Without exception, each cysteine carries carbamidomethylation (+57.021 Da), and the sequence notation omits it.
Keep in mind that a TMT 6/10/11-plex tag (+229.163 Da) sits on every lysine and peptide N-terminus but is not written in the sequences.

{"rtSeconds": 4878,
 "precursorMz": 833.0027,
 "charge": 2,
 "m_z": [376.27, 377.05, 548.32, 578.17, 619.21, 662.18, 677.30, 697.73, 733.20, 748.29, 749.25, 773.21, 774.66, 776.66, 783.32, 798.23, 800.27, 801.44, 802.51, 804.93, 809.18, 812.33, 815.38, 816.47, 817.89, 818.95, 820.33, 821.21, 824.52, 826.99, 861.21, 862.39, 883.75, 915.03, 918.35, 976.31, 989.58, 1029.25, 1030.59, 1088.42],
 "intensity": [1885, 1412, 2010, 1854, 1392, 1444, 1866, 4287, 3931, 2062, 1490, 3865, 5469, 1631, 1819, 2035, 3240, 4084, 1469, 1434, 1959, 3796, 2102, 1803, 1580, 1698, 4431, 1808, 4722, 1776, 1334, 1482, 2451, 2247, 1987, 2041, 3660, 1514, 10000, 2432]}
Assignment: FLENALAVTTK (prob. 0.99)
Elemental formula: C71[13C]8H131N15[15N]2O21
Calculated monoisotopic mass: 1663.9915 Da
Share of listed intensity explained: 12%
Bonds covered: 6 of 10
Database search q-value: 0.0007
Taxon: Mus musculus
Precursor neutral mass: 1663.991 Da
Residues whose order the peaks leave open: L2-E3, A5-L6, T9-K11
Fragment ions:
b1 377.05
y3 578.17
b3 619.21
y4 677.30
b4 733.20
y5 748.29

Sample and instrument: Species sampled: Mus musculus. Cleavage enzyme: trypsin. Fragmentation type: CID. Fragment masses are of low resolution, good to about 0.5 m/z.